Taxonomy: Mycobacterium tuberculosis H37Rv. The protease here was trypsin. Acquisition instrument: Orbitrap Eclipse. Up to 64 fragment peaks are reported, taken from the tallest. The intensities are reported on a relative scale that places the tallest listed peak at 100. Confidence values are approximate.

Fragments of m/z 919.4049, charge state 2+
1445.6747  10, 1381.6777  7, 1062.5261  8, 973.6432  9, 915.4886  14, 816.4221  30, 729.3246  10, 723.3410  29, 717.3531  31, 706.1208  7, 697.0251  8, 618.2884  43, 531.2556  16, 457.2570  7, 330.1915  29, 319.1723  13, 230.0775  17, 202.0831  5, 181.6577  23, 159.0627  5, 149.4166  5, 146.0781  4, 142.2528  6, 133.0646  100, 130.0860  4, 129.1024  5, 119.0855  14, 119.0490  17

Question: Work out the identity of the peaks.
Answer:
618.2884	y6
717.3531	y7
816.4221	y8
723.3410	y14 2+
230.0775	b2
531.2556	y5
915.4886	y9
319.1723	y3
1445.6747	y14
1062.5261	y10
1381.6777	y14-CH4SO
202.0831	a2

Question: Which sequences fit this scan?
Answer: {"DNYPDGNM[+15.9949]VVVSPDSGR": "confident, 99%"}

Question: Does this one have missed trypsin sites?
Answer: The peptide contains none.

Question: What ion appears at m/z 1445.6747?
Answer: At m/z 1445.6747 the ion is y14, which denotes the last 14 residues (PDGNMVVVSPDSGR), charge 1+.

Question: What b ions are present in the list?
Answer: b2.